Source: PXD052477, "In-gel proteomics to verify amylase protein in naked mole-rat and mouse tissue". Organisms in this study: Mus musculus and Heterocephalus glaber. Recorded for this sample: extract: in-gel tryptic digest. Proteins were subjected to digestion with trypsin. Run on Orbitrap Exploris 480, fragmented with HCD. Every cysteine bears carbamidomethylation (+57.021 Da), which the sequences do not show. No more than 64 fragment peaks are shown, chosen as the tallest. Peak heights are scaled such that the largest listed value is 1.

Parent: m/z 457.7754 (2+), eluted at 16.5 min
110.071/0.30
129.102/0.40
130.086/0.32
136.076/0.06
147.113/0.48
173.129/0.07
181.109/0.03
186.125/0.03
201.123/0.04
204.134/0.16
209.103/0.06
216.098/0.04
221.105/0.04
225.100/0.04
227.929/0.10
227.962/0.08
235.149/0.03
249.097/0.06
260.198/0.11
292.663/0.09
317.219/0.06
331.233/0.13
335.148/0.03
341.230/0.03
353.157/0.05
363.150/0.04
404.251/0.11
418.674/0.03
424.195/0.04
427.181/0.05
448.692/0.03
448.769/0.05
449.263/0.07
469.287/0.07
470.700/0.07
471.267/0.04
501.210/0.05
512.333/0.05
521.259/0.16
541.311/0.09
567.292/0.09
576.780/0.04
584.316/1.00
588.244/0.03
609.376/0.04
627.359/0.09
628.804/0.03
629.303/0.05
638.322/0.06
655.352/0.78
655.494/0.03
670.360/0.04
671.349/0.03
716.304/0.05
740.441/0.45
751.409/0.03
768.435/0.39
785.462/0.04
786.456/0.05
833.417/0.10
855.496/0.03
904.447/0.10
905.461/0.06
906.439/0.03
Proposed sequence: RLAQDALK
Confidence: 0.98
Not ruled out: -
Elemental formula: C39H71N13O12 | Cleavages seen: 5 of 7 | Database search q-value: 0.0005 | Order not shown by the fragments: R1-A3
Labelled peaks: y1 (147.113), y2 (260.198), y3 (331.233), b3 (341.230), b4 (469.287), b4++ (235.149), b5 (584.316), b5++ (292.663), b6 (655.352), b7 (768.435), y1-H2O (129.102), y1-NH3 (130.086), y7-H2O (740.441), b5-NH3 (567.292), b6-NH3 (638.322), b7-NH3 (751.409), a6 (627.359), parent-H2O++ (448.769), parent-NH3++ (449.263)
Likely interfering peptide: LSQHAYEHSLGK, 3+, precursor 457.23. Ions: b2 (201.123), y2 (204.134), y3 (317.219), y4 (404.251), y5 (541.311), y7 (833.417)